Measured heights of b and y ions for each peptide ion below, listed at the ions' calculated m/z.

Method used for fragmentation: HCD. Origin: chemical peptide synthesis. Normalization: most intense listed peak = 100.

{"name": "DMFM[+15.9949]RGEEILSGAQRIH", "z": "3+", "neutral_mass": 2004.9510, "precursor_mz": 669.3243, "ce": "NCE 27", "MZ": [156.0768, 768.4111, 681.3791, 384.7092, 1125.4703, 506.6968, 1012.3863, 881.4952, 925.9480, 624.3576, 563.2388, 269.1608, 553.3205, 655.3466, 441.2512, 341.1932, 619.7808, 425.2619], "relInt": [100, 75, 41, 33, 27, 25, 24, 23, 20, 20, 18, 14, 14, 11, 11, 10, 9, 8], "label": ["y1+", "y7+", "y6+", "y7++", "b9+", "b8++", "b8+", "y8+", "b16++", "y5+", "b9++", "y2+", "y4+", "y12++", "y8++", "y6++", "b10++", "y3+"]}

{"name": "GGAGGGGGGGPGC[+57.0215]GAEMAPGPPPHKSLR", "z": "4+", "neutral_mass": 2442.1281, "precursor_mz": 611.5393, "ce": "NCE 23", "MZ": [543.3143, 708.8745, 578.8329, 644.3531, 362.5453, 772.9037, 1156.4436, 466.2773, 494.7880, 956.3639, 1027.4010, 585.2375, 744.3930, 899.3425, 739.3118, 620.3065, 834.4944, 386.2244, 568.9485, 852.9191, 753.3566, 243.1088, 639.3137, 300.1302, 1287.4841, 1358.5212, 696.3351, 881.4298, 186.0873, 528.2161, 357.1517, 677.3280, 734.3495, 1085.6215, 715.3423, 929.9562, 414.1732, 471.1946, 988.5687, 472.9187, 417.7509, 737.4417, 658.3209, 931.5472, 175.1190, 515.6049, 777.0356, 958.4669, 503.3300, 369.2245, 115.0502], "relInt": [100, 19, 19, 18, 14, 13, 13, 8, 6, 5, 4, 4, 4, 4, 3, 3, 2, 2, 2, 2, 2, 2, 2, 2, 2, 1, 1, 1, 1, 1, 1, 1, 1, 1, 1, 1, 1, 1, 1, 1, 1, 1, 1, 1, 1, 1, 1, 1, 1, 1, 1], "label": ["y10++", "y13++", "y11++", "y12++", "y10+++", "y15++", "b16+", "y8++", "y9++", "b14+", "b15+", "b10+", "y14++", "b13+", "b12+", "y18+++", "y7+", "y11+++", "y16+++", "y16++", "y25+++", "b4+", "y19+++", "b5+", "b17+", "b18+", "y22+++", "y17++", "b3+", "b9+", "b6+", "y21+++", "y24+++", "y10+", "y23+++", "y18++", "b7+", "b8+", "y9+", "y13+++", "y7++", "y6+", "y20+++", "y8+", "y1+", "y15+++", "y26+++", "y19++", "y4+", "y6++", "b2+"]}

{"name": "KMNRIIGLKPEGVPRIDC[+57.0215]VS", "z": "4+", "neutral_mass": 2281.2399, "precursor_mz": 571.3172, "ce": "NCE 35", "MZ": [693.3835, 106.0499, 527.8313, 640.0400, 926.5604, 846.4138, 1054.6554, 463.7838, 640.8790, 205.1183, 726.4064, 718.9240, 669.3897, 756.4549, 576.3577, 813.4764, 479.6184, 1002.5037, 322.1891, 675.0421, 718.7222, 1228.5990, 959.5564, 735.3927, 407.2418, 1039.5717, 564.0030, 530.2867, 378.7311, 446.5956, 384.5742], "relInt": [100, 78, 71, 69, 58, 45, 37, 21, 17, 17, 14, 13, 10, 10, 9, 7, 7, 7, 6, 6, 6, 5, 5, 5, 5, 4, 4, 4, 3, 3, 3], "label": ["b18+++", "y1+", "b9++", "b17+++", "b8+", "y7+", "b9+", "b8++", "b11++", "y2+", "b19+++", "b13++", "b12++", "b6+", "b10++", "b7+", "b13+++", "y9+", "b5++", "y18+++", "y19+++", "y11+", "b17++", "y13++", "b7++", "b18++", "b15+++", "b4+", "b6++", "b12+++", "b10+++"]}

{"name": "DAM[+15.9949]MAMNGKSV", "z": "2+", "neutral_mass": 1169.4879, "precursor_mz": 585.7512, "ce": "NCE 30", "MZ": [334.1067, 706.3552, 837.3957, 635.3181, 205.1183, 504.2776, 536.1843, 187.0713, 118.0863, 390.2347, 465.1472, 492.7192, 333.2133, 984.4311, 667.2248], "relInt": [100, 57, 52, 46, 41, 32, 25, 25, 24, 21, 17, 16, 13, 11, 6], "label": ["b3+", "y7+", "y8+", "y6+", "y2+", "y5+", "b5+", "b2+", "y1+", "y4+", "b4+", "y9++", "y3+", "y9+", "b6+"]}

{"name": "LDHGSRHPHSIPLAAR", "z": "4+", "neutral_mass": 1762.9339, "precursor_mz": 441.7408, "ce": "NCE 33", "MZ": [527.3300, 264.1686, 317.1932, 430.2773, 562.7709, 175.1190, 519.2548, 619.3129, 366.1772, 375.5163, 346.5056, 402.1990, 803.3907, 246.1561, 666.3318, 512.6149, 229.1183, 212.1030], "relInt": [100, 57, 51, 43, 36, 24, 23, 16, 13, 10, 10, 10, 10, 7, 4, 3, 2, 2], "label": ["y5+", "y5++", "y3+", "y4+", "b10++", "y1+", "b9++", "b11++", "b3+", "b10+++", "b9+++", "b7++", "b7+", "y2+", "b6+", "y14+++", "b2+", "b4++"]}

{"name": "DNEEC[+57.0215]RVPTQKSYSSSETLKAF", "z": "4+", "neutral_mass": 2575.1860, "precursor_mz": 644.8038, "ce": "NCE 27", "MZ": [783.0460, 579.3501, 837.4227, 230.0771, 740.0318, 365.2183, 697.0176, 478.3024, 166.0863, 708.3926, 402.6507, 903.3625, 795.4247, 359.1198, 237.1234, 558.6176, 452.1849, 290.1787, 804.2941, 788.8963, 488.1623, 999.4289, 643.6741, 847.8755, 398.2160, 1229.5215, 969.4888, 934.9076, 738.3724, 891.3916, 722.8279, 354.7000, 441.7320], "relInt": [100, 99, 98, 90, 71, 53, 44, 43, 42, 37, 36, 30, 27, 25, 21, 21, 18, 16, 16, 12, 11, 10, 10, 9, 8, 8, 8, 8, 7, 6, 5, 4, 4], "label": ["y20+++", "y5+", "y15++", "b2+", "y19+++", "y3+", "y18+++", "y4+", "y1+", "y6+", "b6++", "b7+", "y7+", "b3+", "y2+", "y15+++", "b7++", "y5++", "b6+", "y14++", "b4+", "b17++", "y17+++", "b14++", "y7++", "b10+", "y9+", "b16++", "y13++", "b15++", "b12++", "y6++", "y8++"]}

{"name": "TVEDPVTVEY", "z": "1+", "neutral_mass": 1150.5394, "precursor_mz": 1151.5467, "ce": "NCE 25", "MZ": [841.4302, 641.3141, 707.3610, 742.3618, 970.4728, 445.1929, 542.2457, 201.1234, 822.3880, 511.2399, 330.1660, 951.4305, 311.1237], "relInt": [100, 79, 70, 56, 47, 27, 25, 11, 9, 8, 7, 5, 3], "label": ["b8+", "b6+", "y6+", "b7+", "b9+", "b4+", "b5+", "b2+", "y7+", "y4+", "b3+", "y8+", "y2+"]}

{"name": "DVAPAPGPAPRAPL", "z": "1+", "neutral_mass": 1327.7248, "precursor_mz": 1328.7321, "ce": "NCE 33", "MZ": [1213.7052, 1029.5476, 553.3456, 875.5098, 1100.5847, 1043.5996, 1114.6367, 721.4355, 776.3937, 383.1925, 608.3038, 454.2296, 286.1397, 300.1918, 229.1547, 215.1026, 1197.6375, 551.2824, 778.4570], "relInt": [100, 19, 16, 15, 15, 12, 8, 7, 6, 3, 3, 3, 3, 2, 2, 2, 2, 2, 2], "label": ["y13+", "b11+", "y5+", "y9+", "b12+", "y11+", "y12+", "y7+", "b9+", "b4+", "b7+", "b5+", "b3+", "y3+", "y2+", "b2+", "b13+", "b6+", "y8+"]}

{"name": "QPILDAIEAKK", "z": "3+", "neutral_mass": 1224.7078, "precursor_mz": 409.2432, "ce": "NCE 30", "MZ": [475.2875, 774.4356, 588.3715, 346.2449, 659.4086, 147.1128, 275.2078, 444.2635, 887.5197, 387.7214, 330.2080, 500.8055, 294.6894, 638.3508, 173.6261, 540.3084, 339.2027], "relInt": [100, 49, 35, 32, 31, 28, 23, 23, 16, 14, 13, 8, 8, 6, 3, 3, 2], "label": ["y4+", "y7+", "y5+", "y3+", "y6+", "y1+", "y2+", "y8++", "y8+", "y7++", "y6++", "y9++", "y5++", "b6+", "y3++", "b10++", "b3+"]}

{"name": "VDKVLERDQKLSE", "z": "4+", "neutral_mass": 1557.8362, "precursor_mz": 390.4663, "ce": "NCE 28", "MZ": [487.2632, 608.8303, 559.2960, 448.9209, 235.0925, 502.7540, 148.0604, 343.1976, 604.3301, 438.2327, 442.2576, 442.2660, 476.2715, 348.1765, 215.1026, 542.2933, 606.3408, 471.2683, 1004.5007, 373.1998, 875.4581, 672.8777, 719.3570], "relInt": [100, 59, 39, 22, 16, 15, 10, 8, 6, 6, 6, 6, 2, 2, 1, 1, 1, 1, 1, 1, 1, 1, 1], "label": ["y12+++", "y10++", "y9++", "y11+++", "y2+", "y8++", "y1+", "b3+", "y5+", "y7++", "b11+++", "b4+", "y4+", "y3+", "b2+", "b9++", "b10++", "b12+++", "y8+", "y9+++", "y7+", "y11++", "y6+"]}

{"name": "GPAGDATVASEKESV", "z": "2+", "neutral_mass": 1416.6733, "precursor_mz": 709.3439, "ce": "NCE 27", "MZ": [749.3676, 398.1670, 678.3304, 226.1186, 155.0815, 949.4836, 607.2884, 650.8044, 848.4360, 669.3203, 462.2558, 1020.5208, 1192.5692, 205.1183, 469.2041, 570.2518, 680.8332, 1263.6063, 283.1401, 591.2985, 740.3574, 1135.5477, 1213.5696, 956.4319, 334.1609, 1084.5270, 118.0863, 827.3893, 1300.6016, 542.7671, 568.2775], "relInt": [100, 70, 63, 59, 59, 52, 52, 49, 47, 40, 37, 37, 35, 33, 32, 28, 27, 25, 22, 22, 19, 17, 13, 11, 10, 10, 7, 6, 2, 2, 2], "label": ["y7+", "b5+", "y6+", "b3+", "b2+", "y9+", "b13++", "b14++", "y8+", "b8+", "y4+", "y10+", "y12+", "y2+", "b6+", "b7+", "y14++", "y13+", "b4+", "y5+", "b9+", "y11+", "b13+", "b11+", "y3+", "b12+", "y1+", "b10+", "b14+", "b12++", "y11++"]}

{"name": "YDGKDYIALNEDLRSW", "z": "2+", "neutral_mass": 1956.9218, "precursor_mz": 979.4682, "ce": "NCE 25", "MZ": [1103.5480, 561.3143, 840.4230, 855.3883, 919.4268, 579.2409, 1032.5109, 742.3043, 1216.6321, 1494.7223, 464.2140, 926.4254, 1379.6954, 448.2303, 1039.5095, 833.9072, 805.3839, 676.3413, 279.0975, 877.4232, 1397.6219, 897.9365, 811.9123, 336.1190, 292.1292, 1153.5524, 1282.5950, 1510.7061, 205.0972, 1679.8387], "relInt": [100, 78, 73, 62, 59, 50, 47, 40, 31, 27, 25, 24, 22, 20, 19, 18, 17, 17, 14, 11, 11, 10, 8, 6, 4, 4, 3, 2, 2, 1], "label": ["y9+", "y4+", "y14++", "b7+", "y7+", "b5+", "y8+", "b6+", "y10+", "y12+", "b4+", "b8+", "y11+", "y3+", "b9+", "b14++", "y6+", "y5+", "b2+", "b15++", "b12+", "y15++", "y13++", "b3+", "y2+", "b10+", "b11+", "b13+", "y1+", "y14+"]}

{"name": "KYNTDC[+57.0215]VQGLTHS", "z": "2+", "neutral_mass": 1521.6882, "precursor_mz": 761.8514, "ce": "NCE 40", "MZ": [243.1088, 344.1565, 514.2620, 292.1656, 622.2831, 782.3138, 881.3822, 406.2085, 457.2405, 901.4196, 642.3206, 1066.4623, 741.3890, 1117.4943, 507.2562, 1016.4466, 1231.5372, 1009.4407, 1179.5463, 391.6605, 533.7347, 559.2507, 106.0499], "relInt": [100, 39, 24, 12, 12, 7, 7, 7, 6, 6, 5, 5, 4, 4, 3, 3, 2, 2, 2, 2, 2, 1, 1], "label": ["y2+", "y3+", "y5+", "b2+", "b5+", "b6+", "b7+", "b3+", "y4+", "y8+", "y6+", "b9+", "y7+", "y10+", "b4+", "y9+", "y11+", "b8+", "b10+", "b6++", "b9++", "y10++", "y1+"]}

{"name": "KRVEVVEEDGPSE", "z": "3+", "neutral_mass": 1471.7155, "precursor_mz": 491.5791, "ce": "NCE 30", "MZ": [148.0604, 571.2960, 235.0925, 542.7853, 663.3384, 612.3828, 711.4512, 619.8224, 332.1452, 1141.5848, 485.2718, 356.2292, 840.4938, 420.7505, 306.6950, 513.3143, 1084.5634, 969.5364, 389.1667, 257.1608, 285.2033, 384.2718], "relInt": [100, 82, 29, 25, 22, 20, 17, 16, 13, 12, 11, 11, 10, 10, 8, 7, 6, 4, 3, 1, 1, 1], "label": ["y1+", "b10++", "y2+", "b9++", "b12++", "b5+", "b6+", "b11++", "y3+", "b10+", "b8++", "b6++", "b7+", "b7++", "b5++", "b4+", "b9+", "b8+", "y4+", "b4++", "b2+", "b3+"]}